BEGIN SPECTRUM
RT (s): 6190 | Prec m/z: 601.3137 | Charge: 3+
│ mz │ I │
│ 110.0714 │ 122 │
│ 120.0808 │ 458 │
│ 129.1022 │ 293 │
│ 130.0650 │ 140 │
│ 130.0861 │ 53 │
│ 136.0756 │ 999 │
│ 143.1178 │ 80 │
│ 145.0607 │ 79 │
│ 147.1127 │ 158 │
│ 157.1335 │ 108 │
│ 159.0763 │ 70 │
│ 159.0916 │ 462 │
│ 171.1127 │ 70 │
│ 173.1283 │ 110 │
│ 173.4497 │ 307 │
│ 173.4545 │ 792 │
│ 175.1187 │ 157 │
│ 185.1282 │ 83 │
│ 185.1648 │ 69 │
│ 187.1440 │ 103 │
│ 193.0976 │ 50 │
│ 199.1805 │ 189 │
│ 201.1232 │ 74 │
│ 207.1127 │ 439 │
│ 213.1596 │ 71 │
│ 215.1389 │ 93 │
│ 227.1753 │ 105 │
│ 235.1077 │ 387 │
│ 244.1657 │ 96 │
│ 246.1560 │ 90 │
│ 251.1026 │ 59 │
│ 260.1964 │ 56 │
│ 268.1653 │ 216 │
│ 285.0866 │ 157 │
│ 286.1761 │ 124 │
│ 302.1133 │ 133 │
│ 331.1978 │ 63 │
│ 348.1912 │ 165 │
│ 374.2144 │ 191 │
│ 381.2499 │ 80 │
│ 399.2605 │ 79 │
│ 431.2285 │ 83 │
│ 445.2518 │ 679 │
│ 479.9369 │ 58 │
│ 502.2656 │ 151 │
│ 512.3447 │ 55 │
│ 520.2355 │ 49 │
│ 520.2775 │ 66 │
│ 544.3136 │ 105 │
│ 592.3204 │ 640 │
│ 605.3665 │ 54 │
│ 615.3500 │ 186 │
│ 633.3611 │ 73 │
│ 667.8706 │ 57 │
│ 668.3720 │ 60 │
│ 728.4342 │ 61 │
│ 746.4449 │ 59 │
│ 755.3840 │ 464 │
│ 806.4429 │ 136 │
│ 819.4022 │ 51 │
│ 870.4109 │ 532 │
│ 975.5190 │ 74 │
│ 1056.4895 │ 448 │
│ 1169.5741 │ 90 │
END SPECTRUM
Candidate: AYLATLIWDYFAQAR
Posterior probability: 99%
Mods: none
Molecular formula: C87H124N20O22
Theoretical neutral mass: 1800.9199 Da
Error: -0.4 ppm
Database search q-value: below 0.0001
Protein's organism: Sulfurospirillum multivorans
Residues whose order the peaks leave open: A1-Y2, A4-T5
Explained peaks: Imm-F = 120.0808; Imm-Y = 136.0756; int(LA-28) = 157.1335; Imm-W = 159.0916; y1 = 175.1187; int(LA) = 185.1282; int(TL-28) = 187.1440; int(LI-28) = 199.1805; a2 = 207.1127; int(TL) = 215.1389; int(LI) = 227.1753; b2 = 235.1077; y2 = 246.1560; int(LAT-18) = 268.1653; int(LAT) = 286.1761; int(WD) = 302.1133; b3 = 348.1912; y3 = 374.2144; int(LATL) = 399.2605; y4 = 445.2518; b5-18 = 502.2656; y8-17^2 = 520.2355; b5 = 520.2775; y5 = 592.3204; a6 = 605.3665; b6-18 = 615.3500; b6 = 633.3611; b7-18 = 728.4342; b7 = 746.4449; y6 = 755.3840; y7 = 870.4109; y8 = 1056.4895; y9 = 1169.5741

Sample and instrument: The study's record names Sulfurospirillum multivorans and Sulfurospirillum cavolei NBRC 109482. Experimental condition: material: cells; extract: crude extract, short SDS gel cleanup. Enzyme: trypsin. These are HCD spectra acquired on Orbitrap Fusion.